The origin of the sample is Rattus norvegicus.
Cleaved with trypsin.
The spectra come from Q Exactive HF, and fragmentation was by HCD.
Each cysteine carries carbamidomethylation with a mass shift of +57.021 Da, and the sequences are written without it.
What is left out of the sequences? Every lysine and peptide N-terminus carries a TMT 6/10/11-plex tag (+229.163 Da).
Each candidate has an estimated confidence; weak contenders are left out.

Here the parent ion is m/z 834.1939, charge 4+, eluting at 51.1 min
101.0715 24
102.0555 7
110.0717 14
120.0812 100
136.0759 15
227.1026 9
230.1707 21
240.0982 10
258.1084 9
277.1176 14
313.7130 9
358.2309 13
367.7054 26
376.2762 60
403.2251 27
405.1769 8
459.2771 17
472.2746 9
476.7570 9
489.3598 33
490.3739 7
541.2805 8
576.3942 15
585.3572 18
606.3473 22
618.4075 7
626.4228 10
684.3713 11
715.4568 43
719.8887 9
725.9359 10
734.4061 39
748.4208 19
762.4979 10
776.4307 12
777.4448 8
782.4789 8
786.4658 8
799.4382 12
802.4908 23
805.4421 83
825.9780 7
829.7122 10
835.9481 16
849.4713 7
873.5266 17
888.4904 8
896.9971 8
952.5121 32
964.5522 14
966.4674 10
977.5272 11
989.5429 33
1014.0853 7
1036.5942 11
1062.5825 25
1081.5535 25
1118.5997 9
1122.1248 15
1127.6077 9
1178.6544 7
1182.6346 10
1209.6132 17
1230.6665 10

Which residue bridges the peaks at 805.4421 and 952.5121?
gap=147.0700; residue=phenylalanine (F); residue mass=147.0684

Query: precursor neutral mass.
3332.746 Da, where the mass equals 4 times (m/z − 1.00728).

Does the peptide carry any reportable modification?
Nope.

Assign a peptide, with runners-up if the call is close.
AGTFQAFEQFGQQLLAHGHYASPEIK
Confidence: 99%

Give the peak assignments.
101.07	Q immonium
102.06	E immonium
110.07	H immonium
120.08	F immonium
136.08	Y immonium
227.10	int(PE)
230.17	intact tag
240.10	int(EQ-H2O)
258.11	int(EQ)
277.12	int(FE)
358.23	b2+
376.28	y1+
405.18	int(FEQ)
459.28	b3+
489.36	y2+
606.35	b4+
618.41	y3+
684.37	y10++
715.46	y4+
719.89	y11++
734.41	b5+
776.43	y12++
777.44	a6+
802.49	y5+
805.44	b6+
873.53	y6+
888.49	y14-NH3++
897.00	y14++
952.51	b7+
989.54	y16++
1036.59	y7+
1081.55	b8+
1118.60	y18-NH3++
1209.61	b9+
1230.67	y9+
Probably co-isolated: NQIYTQLSEVDQIKEDLTEHIK, 4+, precursor 833.72. Ions: b2+ 472.27, b3+ 585.36, y3+ 626.42, b4+ 748.42, b5+ 849.47, b6+ 977.53